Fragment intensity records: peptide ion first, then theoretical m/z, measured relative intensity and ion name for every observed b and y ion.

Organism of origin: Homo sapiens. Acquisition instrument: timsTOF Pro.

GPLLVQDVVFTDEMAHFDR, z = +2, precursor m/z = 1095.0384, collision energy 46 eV
268.166	999	b3
437.214	595	y3
480.318	669	b5
574.273	759	y4
645.310	751	y5
723.404	215	b7
776.351	726	y6
822.472	644	b8
921.540	512	b9
1121.468	561	y9
1268.536	611	y10
1367.605	627	y11
1413.726	405	b13

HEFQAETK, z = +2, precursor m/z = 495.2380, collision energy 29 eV
248.160	999	y2
377.203	905	y3
414.177	635	b3
613.273	599	b5
723.367	646	y6
742.315	353	b6
843.363	928	b7
852.410	599	y7

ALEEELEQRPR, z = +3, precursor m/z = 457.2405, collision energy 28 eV
272.172	199	y2
399.733	257	y6^2
443.214	189	b4
464.254	428	y7^2
528.775	477	y8^2
556.331	223	y4
593.297	999	y9^2
649.839	416	y10^2
685.340	250	b6
685.374	254	y5
798.458	263	y6
814.383	171	b7
927.501	208	y7

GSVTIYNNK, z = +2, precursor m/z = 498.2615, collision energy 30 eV
345.177	494	b4
375.199	661	y3
538.262	545	y4
621.324	261	b6
651.346	349	y5
735.367	174	b7
752.394	999	y6
851.462	160	y7

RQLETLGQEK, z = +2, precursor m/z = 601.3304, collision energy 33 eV
276.155	502	y2
285.167	140	b2
398.251	145	b3
404.214	154	y3
461.235	247	y4
527.294	353	b4
574.320	392	y5
628.341	999	b5
675.367	156	y6
741.425	705	b6
798.447	805	b7
804.410	292	y7
917.494	136	y8
926.505	954	b8
1045.552	93	y9
1055.548	340	b9

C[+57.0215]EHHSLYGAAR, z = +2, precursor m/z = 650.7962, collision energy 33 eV
564.198	597	b4
651.230	735	b5
737.394	609	y7
874.453	999	y8
927.378	838	b7

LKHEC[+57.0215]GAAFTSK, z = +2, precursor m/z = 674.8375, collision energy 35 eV
553.298	954	y5
681.357	768	y7
725.340	589	b6
841.387	611	y8
867.414	574	b8
970.430	999	y9
1107.489	373	y10
1115.530	470	b10